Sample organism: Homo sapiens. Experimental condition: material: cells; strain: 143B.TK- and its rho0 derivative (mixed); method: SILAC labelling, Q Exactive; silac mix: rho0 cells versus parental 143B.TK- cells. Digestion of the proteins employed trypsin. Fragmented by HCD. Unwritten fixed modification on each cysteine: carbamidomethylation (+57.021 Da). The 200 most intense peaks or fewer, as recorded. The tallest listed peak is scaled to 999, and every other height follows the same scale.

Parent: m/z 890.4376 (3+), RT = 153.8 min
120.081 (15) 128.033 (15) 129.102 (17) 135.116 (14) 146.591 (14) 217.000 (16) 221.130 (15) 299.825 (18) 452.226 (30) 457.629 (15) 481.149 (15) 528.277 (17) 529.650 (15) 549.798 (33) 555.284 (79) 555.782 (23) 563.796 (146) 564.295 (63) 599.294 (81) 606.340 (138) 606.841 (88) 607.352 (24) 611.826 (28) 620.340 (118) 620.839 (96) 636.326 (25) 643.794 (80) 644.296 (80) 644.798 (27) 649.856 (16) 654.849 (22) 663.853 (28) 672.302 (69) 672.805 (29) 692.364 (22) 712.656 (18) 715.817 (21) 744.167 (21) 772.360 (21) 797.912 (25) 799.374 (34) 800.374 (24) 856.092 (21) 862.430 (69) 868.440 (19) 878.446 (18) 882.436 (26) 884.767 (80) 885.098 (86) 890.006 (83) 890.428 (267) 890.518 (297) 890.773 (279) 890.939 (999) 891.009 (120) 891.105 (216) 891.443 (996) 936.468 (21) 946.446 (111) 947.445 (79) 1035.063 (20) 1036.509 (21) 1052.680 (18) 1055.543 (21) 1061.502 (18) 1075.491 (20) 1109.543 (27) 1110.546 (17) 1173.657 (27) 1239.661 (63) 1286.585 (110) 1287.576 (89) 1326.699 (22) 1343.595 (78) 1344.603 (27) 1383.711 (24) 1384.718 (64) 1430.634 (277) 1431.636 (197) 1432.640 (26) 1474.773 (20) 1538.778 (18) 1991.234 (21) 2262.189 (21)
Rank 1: DGLRKEELNAISGPNEFAEFYNR 0.90
Mods: none
Elemental formula: C117H177N33O39
Monoisotopic mass: 2668.2881 Da
Error: +1.1 ppm
Order taken from the database: D1-N9, P14-N15, A18-E19, Y21-R23
Assigned peaks:
452.23,y3
599.29,y4
799.37,y6
946.45,y7
1075.49,y8
1286.59,y10
643.79,y10++
1343.60,y11
672.30,y11++
1430.63,y12
715.82,y12++
772.36,y13++
1055.54,b9
528.28,b9++
563.80,b10++
1239.66,b11
620.34,b11++
1326.70,b12
663.85,b12++
1383.71,b13
692.36,b13++
797.91,b15++
862.43,b16++
1109.54,b20++
555.28,b10-NH3++
611.83,b11-NH3++
654.85,b12-H2O++
884.77,p-NH3+++
120.08,imm. F
555.78,b10-NH3++ M+1
564.30,b10++ M+1
620.84,b11++ M+1
644.30,y10++ M+1
644.80,y10++ M+2
672.81,y11++ M+1
800.37,y6 M+1
885.10,p-NH3+++ M+1
947.45,y7 M+1
1344.60,y11 M+1
1431.64,y12 M+1
1432.64,y12 M+2